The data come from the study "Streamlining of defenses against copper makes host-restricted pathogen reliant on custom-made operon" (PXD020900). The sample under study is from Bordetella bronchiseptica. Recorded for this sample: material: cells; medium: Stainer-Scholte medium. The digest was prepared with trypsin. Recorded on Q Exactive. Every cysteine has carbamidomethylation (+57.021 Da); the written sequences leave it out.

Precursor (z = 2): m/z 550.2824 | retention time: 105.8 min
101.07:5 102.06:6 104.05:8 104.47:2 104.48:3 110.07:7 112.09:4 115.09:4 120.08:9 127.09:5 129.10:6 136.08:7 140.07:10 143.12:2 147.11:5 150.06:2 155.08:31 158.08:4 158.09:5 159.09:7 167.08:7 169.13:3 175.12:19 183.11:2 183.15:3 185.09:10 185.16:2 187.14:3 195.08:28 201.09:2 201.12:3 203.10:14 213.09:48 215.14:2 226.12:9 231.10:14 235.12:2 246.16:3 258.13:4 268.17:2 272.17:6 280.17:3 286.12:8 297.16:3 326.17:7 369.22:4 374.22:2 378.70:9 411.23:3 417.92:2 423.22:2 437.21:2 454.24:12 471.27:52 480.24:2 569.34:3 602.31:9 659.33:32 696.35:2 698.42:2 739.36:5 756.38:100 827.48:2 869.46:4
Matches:
1) ETLPGMPQAR [99%]
Modified residues: none
Formula: C46H78N14O15S
Monoisotopic mass: 1098.5492 Da
Explained intensity: 72%
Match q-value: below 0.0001
Source protein: ferredoxin--NADP(+) reductase (L490_3561, A0ABR4RK72)
Location: 193-202
Organism: Bordetella bronchiseptica
Matched peaks:
101.07 imm Q
102.06 a1
104.05 imm M
112.09 imm R-NH3
127.09 internal-PG-CO
155.08 internal-PG
158.09 y1-NH3
175.12 y1
187.14 internal-TL-CO
203.10 a2
213.09 b2-H2O
215.14 internal-TL
226.12 internal-PQ
231.10 b2
246.16 y2
268.17 internal-LPG
286.12 internal-PGM
297.16 internal-PQA
326.17 b3-H2O
374.22 y3
378.70 y7++
423.22 b4-H2O
454.24 y4-NH3
471.27 y4
480.24 b5-H2O
602.31 y5
659.33 y6
739.36 y7-NH3
756.38 y7
869.46 y8